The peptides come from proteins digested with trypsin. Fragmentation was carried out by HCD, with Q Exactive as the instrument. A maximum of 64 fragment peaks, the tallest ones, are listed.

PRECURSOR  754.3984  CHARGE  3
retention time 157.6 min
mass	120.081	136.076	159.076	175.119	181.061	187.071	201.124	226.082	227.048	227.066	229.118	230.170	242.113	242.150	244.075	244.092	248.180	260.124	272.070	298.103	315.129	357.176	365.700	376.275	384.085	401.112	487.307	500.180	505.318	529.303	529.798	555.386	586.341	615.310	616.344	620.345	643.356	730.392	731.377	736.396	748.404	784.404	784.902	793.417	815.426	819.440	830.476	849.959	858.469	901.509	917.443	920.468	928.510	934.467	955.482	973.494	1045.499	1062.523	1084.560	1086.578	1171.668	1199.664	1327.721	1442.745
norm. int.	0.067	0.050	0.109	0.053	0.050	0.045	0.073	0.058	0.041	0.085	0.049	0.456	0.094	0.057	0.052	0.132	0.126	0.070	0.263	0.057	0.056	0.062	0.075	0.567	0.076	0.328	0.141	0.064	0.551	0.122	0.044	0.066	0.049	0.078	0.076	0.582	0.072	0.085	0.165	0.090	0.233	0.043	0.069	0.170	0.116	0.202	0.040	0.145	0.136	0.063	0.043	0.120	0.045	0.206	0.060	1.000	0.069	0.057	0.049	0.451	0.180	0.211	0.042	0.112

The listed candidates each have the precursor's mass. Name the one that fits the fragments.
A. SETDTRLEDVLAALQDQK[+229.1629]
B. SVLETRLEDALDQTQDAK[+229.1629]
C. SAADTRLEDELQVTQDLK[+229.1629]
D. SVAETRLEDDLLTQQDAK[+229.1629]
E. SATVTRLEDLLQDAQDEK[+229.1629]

Answer: E (SATVTRLEDLLQDAQDEK[+229.1629]).

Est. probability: 99%
Fragment matches:
376.28: y1 +K[+229.1629]
505.32: y2 +E
620.35: y3 +D
748.40: y4 +Q
819.44: y5 +A
934.47: y6 +D
1062.52: y7 +Q
159.08: b2 +SA
260.12: b3 +T
616.34: b6 +VTR
858.47: b8 +LE
973.49: b9 +D
1086.58: b10 +L
1199.66: b11 +L
1327.72: b12 +Q
1442.75: b13 +D
487.31: y2-H2O
730.39: y4-H2O
731.38: y4-NH3
365.70: y4-H2O 2+
917.44: y6-NH3
1045.50: y7-NH3
242.11: b3-H2O
955.48: b9-H2O
830.48: a8
1171.67: a11
187.07: internal-DA
201.12: internal-TV
229.12: internal-DL
242.15: internal-LQ
244.09: internal-QD
315.13: internal-QDA
357.18: internal-LQD
230.17: tag ion